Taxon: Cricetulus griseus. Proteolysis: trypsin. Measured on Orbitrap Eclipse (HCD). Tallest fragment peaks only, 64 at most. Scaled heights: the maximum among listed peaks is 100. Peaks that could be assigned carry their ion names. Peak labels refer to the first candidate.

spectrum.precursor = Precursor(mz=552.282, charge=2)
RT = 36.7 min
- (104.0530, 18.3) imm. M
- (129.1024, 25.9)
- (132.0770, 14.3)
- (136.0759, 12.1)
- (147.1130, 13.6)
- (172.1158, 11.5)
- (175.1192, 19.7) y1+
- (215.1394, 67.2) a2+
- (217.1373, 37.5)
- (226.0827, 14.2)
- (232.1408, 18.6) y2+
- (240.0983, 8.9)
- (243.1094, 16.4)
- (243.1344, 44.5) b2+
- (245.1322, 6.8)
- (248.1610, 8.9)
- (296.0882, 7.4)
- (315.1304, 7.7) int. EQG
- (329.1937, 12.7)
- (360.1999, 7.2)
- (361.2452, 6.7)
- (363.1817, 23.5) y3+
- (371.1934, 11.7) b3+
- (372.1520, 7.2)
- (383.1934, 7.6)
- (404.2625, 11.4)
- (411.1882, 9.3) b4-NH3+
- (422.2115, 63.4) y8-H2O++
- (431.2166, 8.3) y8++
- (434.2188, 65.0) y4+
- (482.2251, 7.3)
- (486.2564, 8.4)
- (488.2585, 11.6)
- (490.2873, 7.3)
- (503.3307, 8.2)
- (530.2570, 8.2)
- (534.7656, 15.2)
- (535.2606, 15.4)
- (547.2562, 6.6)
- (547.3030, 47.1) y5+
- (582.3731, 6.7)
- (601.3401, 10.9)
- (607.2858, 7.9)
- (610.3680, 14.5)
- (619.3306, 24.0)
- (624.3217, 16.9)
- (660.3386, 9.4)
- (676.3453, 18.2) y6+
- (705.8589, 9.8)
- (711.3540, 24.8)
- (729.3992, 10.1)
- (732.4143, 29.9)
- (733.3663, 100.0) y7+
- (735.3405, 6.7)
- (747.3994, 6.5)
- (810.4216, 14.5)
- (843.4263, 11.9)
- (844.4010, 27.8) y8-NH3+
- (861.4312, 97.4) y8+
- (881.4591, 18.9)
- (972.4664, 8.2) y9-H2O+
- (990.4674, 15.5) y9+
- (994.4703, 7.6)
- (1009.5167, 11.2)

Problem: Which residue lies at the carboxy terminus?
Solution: R, that is, arginine.

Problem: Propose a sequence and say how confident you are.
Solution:
* LEQGEIAMGR [99%]

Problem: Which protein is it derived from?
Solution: Protein RRP5 homolog (Pdcd11, A0A061IFF9), residues 1229 to 1238; it is shared, with other genes numbering 2.

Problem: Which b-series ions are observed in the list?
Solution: b2 and b3.

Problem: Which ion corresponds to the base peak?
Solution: That peak, m/z 733.3663, is y7+: the last 7 residues (GEIAMGR), charge 1+.